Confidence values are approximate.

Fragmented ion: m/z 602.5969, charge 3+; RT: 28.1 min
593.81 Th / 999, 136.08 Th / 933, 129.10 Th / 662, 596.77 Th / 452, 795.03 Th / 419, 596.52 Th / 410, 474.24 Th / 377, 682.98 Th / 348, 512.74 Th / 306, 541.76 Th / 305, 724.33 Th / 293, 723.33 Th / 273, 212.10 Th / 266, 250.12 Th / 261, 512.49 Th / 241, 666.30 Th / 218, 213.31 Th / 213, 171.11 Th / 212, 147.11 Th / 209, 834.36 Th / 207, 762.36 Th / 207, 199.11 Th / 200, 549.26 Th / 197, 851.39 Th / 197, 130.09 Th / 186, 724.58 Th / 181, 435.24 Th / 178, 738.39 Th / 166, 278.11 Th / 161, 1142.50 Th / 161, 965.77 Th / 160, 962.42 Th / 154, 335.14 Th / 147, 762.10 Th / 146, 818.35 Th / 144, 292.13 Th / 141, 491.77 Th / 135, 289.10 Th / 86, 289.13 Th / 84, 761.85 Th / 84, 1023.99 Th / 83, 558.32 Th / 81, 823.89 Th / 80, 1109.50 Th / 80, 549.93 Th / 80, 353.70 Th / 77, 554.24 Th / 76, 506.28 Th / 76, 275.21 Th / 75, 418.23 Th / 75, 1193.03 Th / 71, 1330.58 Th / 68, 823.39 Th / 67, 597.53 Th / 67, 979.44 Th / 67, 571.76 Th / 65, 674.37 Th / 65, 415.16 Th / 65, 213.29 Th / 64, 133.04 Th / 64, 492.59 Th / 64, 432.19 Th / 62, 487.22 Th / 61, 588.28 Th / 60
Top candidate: TPNYGMYQQC(+57.02)QC(+57.02)KK (prob. 99%)
PTMs: carbamidomethylation on C10 and carbamidomethylation on C12 | Calculated mass: 1804.7695 Da | Explained intensity: 33% | Backbone bonds with an ion: 9 of 13 | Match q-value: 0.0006 | Protein match: Cellulase (DPMN_050895, A0A9D4HNF6) | Organism: Dreissena polymorpha | Measured neutral mass: 1804.769 Da | Residues the ladder does not order: T1-P2, N3-Y4, G5-M6, C10-Q11
Peak annotations: {"136.08": "imm(Y)", "129.10": "y1-H2O", "723.33": "y5", "171.11": "a2", "147.11": "y1", "834.36": "y6-NH3", "199.11": "b2", "851.39": "y6", "130.09": "y1-NH3", "435.24": "y3", "1142.50": "y8", "962.42": "y7-NH3", "335.14": "int(NYG)", "275.21": "y2", "1330.58": "y10", "979.44": "y7", "571.76": "y8 2+", "133.04": "imm(C(cam))", "432.19": "int(PNYG)"}

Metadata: This one is from Dreissena polymorpha. Protein cleavage by trypsin. The mass spectrometer was Q Exactive HF.